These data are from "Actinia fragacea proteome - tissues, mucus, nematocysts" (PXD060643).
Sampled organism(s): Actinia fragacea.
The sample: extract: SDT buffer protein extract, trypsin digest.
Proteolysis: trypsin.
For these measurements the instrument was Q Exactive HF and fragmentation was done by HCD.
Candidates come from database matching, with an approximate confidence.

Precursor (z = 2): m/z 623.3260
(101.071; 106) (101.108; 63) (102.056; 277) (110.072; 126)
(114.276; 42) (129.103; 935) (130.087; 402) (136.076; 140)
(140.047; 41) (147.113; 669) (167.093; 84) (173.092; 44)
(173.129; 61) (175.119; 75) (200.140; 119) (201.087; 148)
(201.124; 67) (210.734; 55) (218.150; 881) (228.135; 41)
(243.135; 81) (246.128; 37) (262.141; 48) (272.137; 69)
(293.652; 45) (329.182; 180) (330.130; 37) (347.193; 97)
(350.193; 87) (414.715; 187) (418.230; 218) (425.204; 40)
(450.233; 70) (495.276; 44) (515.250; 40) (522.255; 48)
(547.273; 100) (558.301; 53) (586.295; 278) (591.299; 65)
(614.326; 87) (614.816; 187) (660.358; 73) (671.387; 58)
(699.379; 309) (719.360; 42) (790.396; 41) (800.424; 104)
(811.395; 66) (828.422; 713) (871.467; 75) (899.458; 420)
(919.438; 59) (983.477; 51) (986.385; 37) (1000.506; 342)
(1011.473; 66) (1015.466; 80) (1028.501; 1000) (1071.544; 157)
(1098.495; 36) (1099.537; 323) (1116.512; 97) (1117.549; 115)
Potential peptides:
- RDNTVLEAEAK 99%
Molecular formula: C51H88N16O20
Precursor error: +1.1 ppm
Bond coverage: 7 of 10
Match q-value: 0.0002
Protein: Major antigen-like (LOC116302482, A0A6P8ILJ0)
Order taken from the database: R1-D2, N3-V5
Ion assignments:
- 101.11: Imm-K
- 102.06: Imm-E
- 129.10: y1-H2O
- 130.09: y1-NH3
- 147.11: y1
- 173.09: internal EA-CO
- 200.14: y2-H2O
- 201.09: internal EA
- 201.12: y2-NH3
- 218.15: y2
- 243.14: internal LE
- 272.14: b2
- 293.65: b5++
- 329.18: y3-H2O
- 330.13: internal EAE
- 347.19: y3
- 350.19: b6++
- 414.72: b7++
- 418.23: y4
- 450.23: b8++
- 547.27: y5
- 558.30: a5
- 586.30: b5
- 614.33: parent-H2O++
- 614.82: parent-NH3++
- 660.36: y6
- 671.39: a6
- 699.38: b6
- 800.42: a7
- 811.40: b7-NH3
- 828.42: b7
- 871.47: a8
- 899.46: b8
- 1000.51: a9
- 1011.47: b9-NH3
- 1028.50: b9
- 1071.54: a10
- 1099.54: b10